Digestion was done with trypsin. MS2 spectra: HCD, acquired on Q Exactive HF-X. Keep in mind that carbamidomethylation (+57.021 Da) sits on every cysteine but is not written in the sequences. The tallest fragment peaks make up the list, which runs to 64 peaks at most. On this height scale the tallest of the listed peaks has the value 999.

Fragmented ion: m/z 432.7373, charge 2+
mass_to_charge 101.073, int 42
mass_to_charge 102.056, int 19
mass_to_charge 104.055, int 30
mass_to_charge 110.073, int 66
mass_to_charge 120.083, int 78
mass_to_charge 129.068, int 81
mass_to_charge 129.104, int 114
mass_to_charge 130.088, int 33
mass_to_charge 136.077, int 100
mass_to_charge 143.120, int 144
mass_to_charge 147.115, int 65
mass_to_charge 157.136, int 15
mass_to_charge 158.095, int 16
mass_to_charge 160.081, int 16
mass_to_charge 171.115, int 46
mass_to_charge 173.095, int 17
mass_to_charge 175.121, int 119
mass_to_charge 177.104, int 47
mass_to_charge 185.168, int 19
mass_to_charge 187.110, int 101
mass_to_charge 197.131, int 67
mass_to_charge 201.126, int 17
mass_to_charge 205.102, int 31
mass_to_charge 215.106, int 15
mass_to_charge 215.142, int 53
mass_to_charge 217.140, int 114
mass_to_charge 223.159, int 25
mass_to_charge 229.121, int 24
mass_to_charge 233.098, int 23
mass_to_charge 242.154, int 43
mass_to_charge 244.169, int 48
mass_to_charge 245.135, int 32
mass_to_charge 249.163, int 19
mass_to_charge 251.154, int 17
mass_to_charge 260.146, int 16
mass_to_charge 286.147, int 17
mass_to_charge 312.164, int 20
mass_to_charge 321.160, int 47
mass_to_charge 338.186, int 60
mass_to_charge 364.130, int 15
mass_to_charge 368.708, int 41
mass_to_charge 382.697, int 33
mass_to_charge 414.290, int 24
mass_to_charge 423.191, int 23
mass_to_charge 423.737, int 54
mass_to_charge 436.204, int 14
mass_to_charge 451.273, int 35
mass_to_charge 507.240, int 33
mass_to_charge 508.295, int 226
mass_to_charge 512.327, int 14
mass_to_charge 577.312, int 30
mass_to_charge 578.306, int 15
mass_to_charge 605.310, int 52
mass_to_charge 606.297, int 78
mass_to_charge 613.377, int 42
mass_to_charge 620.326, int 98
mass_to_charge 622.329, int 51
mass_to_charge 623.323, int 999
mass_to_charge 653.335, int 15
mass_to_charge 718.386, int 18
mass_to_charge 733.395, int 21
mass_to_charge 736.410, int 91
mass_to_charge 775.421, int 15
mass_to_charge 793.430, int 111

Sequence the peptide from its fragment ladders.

Precursor m/z 432.7373 at 2+ works out to 863.460 Da neutral mass.

y series read C-terminus first; origin at water plus a proton (19.018):
y1 175.121: +156.103 = R
y2 338.186: +163.065 = Y
y3 451.273: +113.087 = L/I
y4 508.295: +57.022 = G
y5 623.323: +115.028 = a gap consistent with D
y6 736.410: +113.087 = L/I
y7 793.430: +57.020 = G
MH+ exceeds the last y ion by 71.04, corresponding to A

Reading the b ions from the N-terminus, with a proton (1.007) as the start:
b 129.068: +128.061 = a gap that may be Q, or A + G (this step gives no order)
b 242.154: +113.086 = L/I

So far the sequence reads AGL(115.028 Da)GLYR, with masses in place of the unread parts. Read L as L or I.

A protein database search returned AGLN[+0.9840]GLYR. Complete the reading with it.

Gap 115.028 -> N[+0.9840] (115.027)
Whole peptide: calculated 863.450 Da, measured 863.460.

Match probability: 0.99
Peaks accounted for: 175.121 y1; 338.186 y2; 451.273 y3; 508.295 y4; 623.323 y5; 312.164 y5^2; 736.410 y6; 368.708 y6^2; 793.430 y7; 129.068 b2; 242.154 b3; 158.095 y1-NH3; 321.160 y2-NH3; 606.297 y5-NH3; 101.073 a2; 423.737 precursor-H2O^2; 143.120 int(GL-CO); 171.115 int(GL); 201.126 int(LN[+0.9840]-CO); 229.121 int(LN[+0.9840]); 136.077 immonium Y